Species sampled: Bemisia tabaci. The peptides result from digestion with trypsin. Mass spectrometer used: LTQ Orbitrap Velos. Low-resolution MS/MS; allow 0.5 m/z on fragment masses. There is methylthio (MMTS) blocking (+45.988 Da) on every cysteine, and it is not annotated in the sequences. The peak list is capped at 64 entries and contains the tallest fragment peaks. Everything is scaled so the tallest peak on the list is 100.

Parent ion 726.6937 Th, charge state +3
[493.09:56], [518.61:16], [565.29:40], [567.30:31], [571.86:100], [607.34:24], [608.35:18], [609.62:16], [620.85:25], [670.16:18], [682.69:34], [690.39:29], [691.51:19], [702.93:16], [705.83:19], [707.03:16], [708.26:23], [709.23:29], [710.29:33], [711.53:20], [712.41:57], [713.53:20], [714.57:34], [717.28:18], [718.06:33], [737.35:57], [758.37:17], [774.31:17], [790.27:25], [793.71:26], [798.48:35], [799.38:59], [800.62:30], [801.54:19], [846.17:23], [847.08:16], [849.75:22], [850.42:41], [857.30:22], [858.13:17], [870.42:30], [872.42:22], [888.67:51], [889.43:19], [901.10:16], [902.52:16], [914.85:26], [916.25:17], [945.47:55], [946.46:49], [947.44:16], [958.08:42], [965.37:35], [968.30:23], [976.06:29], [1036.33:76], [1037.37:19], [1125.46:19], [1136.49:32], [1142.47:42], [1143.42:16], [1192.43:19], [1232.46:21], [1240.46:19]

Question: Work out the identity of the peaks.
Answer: 571.86: y9 2+ | 1036.33: b9 | 799.38: y6 | 737.35: b6 | 712.41: y5 | 945.47: b16 2+ | 946.46: y7 | 1142.47: y9 | 850.42: b7 | 565.29: y4 | 798.48: b14-H2O 2+ | 965.37: b8 | 567.30: b10 2+ or b4 | 870.42: y15 2+ | 690.39: b12 2+ | 607.34: y10 2+ | 713.53: y5 13C | 1037.37: b9 13C | 1143.42: y9 13C

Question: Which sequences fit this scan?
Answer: {"M(ox)YQQGLIDAPVFSFYLNR": "confident, 99%"}

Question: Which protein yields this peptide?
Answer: Peptidase A1 domain-containing protein (BEMITA_LOCUS9366, A0A9P0AFT4), residues 200 to 217.

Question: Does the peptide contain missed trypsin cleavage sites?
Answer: No missed cleavages.

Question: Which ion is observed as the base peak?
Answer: The identity of the m/z 571.86 peak is y9 2+: the last 9 residues (PVFSFYLNR), charge 2+.

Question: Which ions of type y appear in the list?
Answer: y4, y5, y6, y7, y9, y10 and y15.